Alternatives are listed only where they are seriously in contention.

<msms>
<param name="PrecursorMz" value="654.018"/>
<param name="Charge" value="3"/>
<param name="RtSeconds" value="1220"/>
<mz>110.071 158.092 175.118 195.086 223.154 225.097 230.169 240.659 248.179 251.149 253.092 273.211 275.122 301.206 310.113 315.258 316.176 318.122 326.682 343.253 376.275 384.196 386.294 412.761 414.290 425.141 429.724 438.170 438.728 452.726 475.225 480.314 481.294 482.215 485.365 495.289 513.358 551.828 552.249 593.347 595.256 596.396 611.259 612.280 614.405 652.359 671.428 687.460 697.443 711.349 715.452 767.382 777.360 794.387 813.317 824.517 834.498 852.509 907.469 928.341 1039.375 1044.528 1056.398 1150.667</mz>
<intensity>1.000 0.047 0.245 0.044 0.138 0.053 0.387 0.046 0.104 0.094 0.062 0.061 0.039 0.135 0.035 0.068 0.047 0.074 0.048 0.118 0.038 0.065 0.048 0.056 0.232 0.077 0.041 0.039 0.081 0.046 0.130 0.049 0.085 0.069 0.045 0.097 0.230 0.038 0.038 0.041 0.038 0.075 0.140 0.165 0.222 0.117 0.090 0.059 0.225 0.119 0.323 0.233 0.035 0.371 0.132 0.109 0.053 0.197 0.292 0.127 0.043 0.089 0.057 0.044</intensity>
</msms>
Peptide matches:
1. [TMT6plex]-ALVTTHHLM[Oxidation]VHGNER, 99%
Explained intensity: 70% | Bonds covered: 12 of 14 | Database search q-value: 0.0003 | Precursor neutral mass: 1959.032 Da | Residues whose order the peaks leave open: G12-E14
Peak identities:
175.118 → y1 +R
475.225 → y4 +GNE
612.280 → y5 +H
711.349 → y6 +V
301.206 → b1 +[TMT6plex]-A
414.290 → b2 +L
513.358 → b3 +V
614.405 → b4 +T
715.452 → b5 +T
852.509 → b6 +H
495.289 → b7++ +H
551.828 → b8++ +L
158.092 → y1-NH3
595.256 → y5-NH3
794.387 → y7-CH4SO
907.469 → y8-CH4SO
1044.528 → y9-CH4SO
596.396 → b4-H2O
697.443 → b5-H2O
834.498 → b6-H2O
273.211 → a1
386.294 → a2
485.365 → a3
687.460 → a5
824.517 → a6
195.086 → int(HG)
223.154 → int(HL-CO)
251.149 → int(HL)
275.122 → int(HH)
438.170 → int(HGNE)
110.071 → imm H
230.169 → intact tag

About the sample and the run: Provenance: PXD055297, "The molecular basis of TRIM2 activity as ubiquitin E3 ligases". The study's record names Homo sapiens and Mus musculus. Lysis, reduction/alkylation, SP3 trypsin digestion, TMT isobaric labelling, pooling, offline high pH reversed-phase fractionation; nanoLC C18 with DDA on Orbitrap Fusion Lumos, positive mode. Digestion protease: trypsin. Fragmentation | HCD.